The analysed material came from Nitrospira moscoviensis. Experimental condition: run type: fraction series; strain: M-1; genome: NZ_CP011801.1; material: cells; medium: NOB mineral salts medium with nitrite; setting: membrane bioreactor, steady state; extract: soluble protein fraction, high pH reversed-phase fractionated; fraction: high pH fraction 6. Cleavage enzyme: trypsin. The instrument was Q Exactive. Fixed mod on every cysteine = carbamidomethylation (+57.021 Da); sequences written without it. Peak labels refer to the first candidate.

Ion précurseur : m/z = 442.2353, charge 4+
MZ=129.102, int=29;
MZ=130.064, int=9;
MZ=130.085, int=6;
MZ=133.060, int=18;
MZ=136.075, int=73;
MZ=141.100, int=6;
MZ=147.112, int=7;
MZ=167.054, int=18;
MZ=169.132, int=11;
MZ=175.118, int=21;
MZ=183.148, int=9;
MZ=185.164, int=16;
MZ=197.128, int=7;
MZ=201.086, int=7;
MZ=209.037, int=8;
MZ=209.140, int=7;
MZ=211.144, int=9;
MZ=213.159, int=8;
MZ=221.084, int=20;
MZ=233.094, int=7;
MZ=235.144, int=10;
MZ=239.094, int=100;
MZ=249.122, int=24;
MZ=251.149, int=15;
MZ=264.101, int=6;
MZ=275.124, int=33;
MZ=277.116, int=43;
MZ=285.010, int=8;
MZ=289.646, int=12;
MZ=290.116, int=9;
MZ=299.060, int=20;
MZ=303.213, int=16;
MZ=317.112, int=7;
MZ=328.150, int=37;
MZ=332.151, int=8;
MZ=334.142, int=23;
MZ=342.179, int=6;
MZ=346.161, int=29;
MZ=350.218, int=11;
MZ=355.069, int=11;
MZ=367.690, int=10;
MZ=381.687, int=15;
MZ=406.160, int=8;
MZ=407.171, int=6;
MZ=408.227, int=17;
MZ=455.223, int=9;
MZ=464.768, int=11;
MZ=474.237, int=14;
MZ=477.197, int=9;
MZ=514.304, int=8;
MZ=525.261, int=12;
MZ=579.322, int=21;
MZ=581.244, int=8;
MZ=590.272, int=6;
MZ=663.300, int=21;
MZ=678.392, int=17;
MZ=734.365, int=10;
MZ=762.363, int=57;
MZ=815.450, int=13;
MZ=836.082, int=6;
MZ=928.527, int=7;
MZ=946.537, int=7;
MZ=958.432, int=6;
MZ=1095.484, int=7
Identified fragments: {"y1 +R": 175.12, "y2 +K": 303.21, "y4 +FE": 579.32, "y5 +V": 678.39, "y6 +H": 815.45, "y6^2": 408.23, "y7 +L": 928.53, "y7^2": 464.77, "y8^2 +V": 514.30, "b2 +FE": 277.12, "b3 +E": 406.16, "b4 +A": 477.20, "a2": 249.12, "internal VLH": 350.22, "immonium Y": 136.08}
Putative peptide: FEEAVYVLHVFEKR 0.99
Formula: C84H124N20O22
Intensity explained: 29%
Protein: Phage-related protein (NITMOv2_4365, A0A0K2GIH4)
Location: 71-84
Organism: Nitrospira moscoviensis
Neutral mass: 1764.912 Da